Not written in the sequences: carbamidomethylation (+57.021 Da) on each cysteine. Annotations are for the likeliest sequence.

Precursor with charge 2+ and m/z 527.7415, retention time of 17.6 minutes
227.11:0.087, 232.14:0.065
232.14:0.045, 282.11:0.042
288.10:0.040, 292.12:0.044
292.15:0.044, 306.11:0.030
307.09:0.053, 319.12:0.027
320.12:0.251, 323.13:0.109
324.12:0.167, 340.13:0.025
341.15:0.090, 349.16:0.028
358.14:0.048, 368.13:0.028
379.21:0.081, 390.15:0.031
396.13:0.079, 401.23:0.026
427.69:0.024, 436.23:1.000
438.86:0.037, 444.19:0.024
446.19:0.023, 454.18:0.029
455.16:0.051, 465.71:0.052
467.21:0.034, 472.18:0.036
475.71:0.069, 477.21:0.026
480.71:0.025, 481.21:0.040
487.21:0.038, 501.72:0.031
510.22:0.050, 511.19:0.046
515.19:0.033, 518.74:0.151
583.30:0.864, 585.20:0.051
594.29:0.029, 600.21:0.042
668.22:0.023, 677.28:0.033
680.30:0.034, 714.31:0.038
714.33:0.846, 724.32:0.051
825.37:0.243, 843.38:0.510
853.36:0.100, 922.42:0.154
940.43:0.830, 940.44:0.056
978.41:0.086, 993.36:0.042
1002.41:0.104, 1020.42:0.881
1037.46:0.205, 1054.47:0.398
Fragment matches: 232.14 = y2 | 379.21 = y3 | 436.23 = y4 | 583.30 = y5 | 292.15 = y5++ | 714.33 = y6 | 843.38 = y7 | 940.43 = y8 | 341.15 = b3 | 472.18 = b4 | 349.16 = y6-NH3++ | 825.37 = y7-H2O | 922.42 = y8-H2O | 323.13 = b3-H2O | 324.12 = b3-NH3 | 454.18 = b4-H2O | 455.16 = b4-NH3 | 518.74 = precursor-H2O++ | 1054.47 = precursor | 340.13 = PEM-H2O internal | 358.14 = PEM internal
Match: NPEMFGFGR
Assignment confidence: very high
Runners-up: none found
Modifications: none | Precursor error: -1.7 ppm | Cleavages seen: 7 of 8 | Source protein: Chaperone protein HtpG (htpG, B2UP42) | Residues: 271-279 | Species: Akkermansia muciniphila | Precursor neutral mass: 1053.468 Da | Order not shown by the fragments: G8-R9

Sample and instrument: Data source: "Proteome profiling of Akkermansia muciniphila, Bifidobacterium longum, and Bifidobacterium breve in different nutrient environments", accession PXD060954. In terms of species, the sample is from Akkermansia muciniphila ATCC BAA-835. Sample details: strain: ATCC BAA-835; treatment: monoculture; medium: BHI base medium; material: cell pellet; time: 24 h. Cleaved with trypsin. The mass spectrometer was timsTOF Pro.